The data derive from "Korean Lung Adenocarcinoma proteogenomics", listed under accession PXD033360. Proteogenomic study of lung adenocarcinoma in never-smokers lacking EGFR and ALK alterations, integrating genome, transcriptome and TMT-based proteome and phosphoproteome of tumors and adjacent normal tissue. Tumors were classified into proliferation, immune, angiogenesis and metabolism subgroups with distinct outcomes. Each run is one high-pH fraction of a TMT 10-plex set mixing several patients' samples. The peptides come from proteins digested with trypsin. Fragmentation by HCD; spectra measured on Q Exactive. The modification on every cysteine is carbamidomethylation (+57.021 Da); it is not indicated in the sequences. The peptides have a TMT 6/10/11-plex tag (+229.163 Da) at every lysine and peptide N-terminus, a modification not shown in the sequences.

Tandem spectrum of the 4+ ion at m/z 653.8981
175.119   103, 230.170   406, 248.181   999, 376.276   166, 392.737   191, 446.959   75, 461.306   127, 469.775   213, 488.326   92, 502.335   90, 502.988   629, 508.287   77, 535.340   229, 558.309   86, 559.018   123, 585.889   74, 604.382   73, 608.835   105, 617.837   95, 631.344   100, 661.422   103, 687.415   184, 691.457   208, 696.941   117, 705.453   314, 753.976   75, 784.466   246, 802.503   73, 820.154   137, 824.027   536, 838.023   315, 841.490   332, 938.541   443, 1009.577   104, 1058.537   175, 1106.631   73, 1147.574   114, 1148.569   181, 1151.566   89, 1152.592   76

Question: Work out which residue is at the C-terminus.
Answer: Arginine (R)

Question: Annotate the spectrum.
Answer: 175.119 is y1 +R, 502.335 is y4 +LTL, 687.415 is y6 +GQ, 784.466 is y7 +P, 392.737 is y7^2, 841.490 is y8 +G, 938.541 is y9 +P, 469.775 is y9^2, 1009.577 is y10 +A, 1106.631 is y11 +P, 585.889 is b6^2, 446.959 is b8^3 +PA, 705.453 is b9^2 +A, 753.976 is b10^2 +P, 502.988 is b10^3, 802.503 is b11^2 +P, 535.340 is b11^3, 838.023 is b12^2 +A, 559.018 is b12^3, 661.422 is b8-NH3^2, 696.941 is b9-NH3^2, 230.170 is tag ion

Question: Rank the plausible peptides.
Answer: VKLQSRPAAPPAPGPGQLTLR
Confidence: 99%
Other contenders: nothing close

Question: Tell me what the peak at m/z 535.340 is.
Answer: The ion at m/z 535.340 is b11^3, corresponding to the first 11 residues (VKLQSRPAAPP), charge 3+.